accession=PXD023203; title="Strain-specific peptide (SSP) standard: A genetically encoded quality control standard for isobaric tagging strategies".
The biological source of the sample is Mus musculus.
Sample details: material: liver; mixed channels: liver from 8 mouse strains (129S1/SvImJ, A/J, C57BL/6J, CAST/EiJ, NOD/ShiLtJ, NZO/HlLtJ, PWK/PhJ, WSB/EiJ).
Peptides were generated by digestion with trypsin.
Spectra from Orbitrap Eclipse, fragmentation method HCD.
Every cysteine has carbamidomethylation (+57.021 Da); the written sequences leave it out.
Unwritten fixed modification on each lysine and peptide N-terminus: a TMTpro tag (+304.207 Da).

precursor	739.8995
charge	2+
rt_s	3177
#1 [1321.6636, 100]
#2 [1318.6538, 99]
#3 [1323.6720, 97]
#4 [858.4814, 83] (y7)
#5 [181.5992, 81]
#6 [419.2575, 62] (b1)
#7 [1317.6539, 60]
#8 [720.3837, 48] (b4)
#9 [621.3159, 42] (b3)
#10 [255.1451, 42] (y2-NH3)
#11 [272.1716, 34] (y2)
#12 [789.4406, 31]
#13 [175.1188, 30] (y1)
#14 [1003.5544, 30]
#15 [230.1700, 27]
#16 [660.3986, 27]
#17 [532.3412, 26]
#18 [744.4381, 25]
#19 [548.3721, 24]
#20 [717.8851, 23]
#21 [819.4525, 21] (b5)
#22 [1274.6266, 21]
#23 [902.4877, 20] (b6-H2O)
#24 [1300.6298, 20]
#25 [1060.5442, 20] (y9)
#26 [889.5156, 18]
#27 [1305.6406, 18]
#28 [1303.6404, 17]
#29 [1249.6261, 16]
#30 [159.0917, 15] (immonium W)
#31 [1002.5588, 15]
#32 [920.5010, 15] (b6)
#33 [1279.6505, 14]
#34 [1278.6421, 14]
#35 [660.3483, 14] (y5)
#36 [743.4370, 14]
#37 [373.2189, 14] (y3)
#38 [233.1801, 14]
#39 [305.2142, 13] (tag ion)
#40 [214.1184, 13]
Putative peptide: NSDVVTWTPR
ID confidence: 99%
Alternative assignments: none in contention
Elemental formula: C59[13C]7H104N16[15N]2O20 | Monoisotopic mass: 1477.7850 Da | Matched intensity: 36% | Organism: Mus musculus